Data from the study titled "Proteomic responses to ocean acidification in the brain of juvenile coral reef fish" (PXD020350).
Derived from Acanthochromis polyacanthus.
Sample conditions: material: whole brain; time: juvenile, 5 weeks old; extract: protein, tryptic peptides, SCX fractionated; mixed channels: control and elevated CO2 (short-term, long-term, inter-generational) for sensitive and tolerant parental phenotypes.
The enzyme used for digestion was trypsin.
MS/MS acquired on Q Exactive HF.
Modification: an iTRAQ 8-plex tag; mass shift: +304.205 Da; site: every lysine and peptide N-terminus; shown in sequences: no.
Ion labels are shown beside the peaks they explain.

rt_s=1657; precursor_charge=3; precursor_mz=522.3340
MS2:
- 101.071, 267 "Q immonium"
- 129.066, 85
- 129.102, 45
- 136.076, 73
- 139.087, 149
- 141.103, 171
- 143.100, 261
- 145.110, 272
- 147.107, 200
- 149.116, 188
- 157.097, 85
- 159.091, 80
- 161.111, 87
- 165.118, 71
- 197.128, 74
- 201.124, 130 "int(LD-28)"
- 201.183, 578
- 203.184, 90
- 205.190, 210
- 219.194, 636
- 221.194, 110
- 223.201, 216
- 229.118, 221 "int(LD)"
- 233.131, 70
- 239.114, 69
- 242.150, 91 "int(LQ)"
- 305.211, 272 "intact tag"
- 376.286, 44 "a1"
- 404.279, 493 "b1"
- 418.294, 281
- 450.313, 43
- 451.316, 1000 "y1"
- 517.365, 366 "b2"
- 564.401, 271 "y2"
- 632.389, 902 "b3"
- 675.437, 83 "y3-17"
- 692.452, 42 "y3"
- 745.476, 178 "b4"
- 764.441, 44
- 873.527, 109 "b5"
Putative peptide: VLDLQQIK
Certainty: 99%
Modifications: only the fixed ones | Molecular formula: C57[13C]14H125N17[15N]2O19 | Precursor mass error: -0.5 ppm | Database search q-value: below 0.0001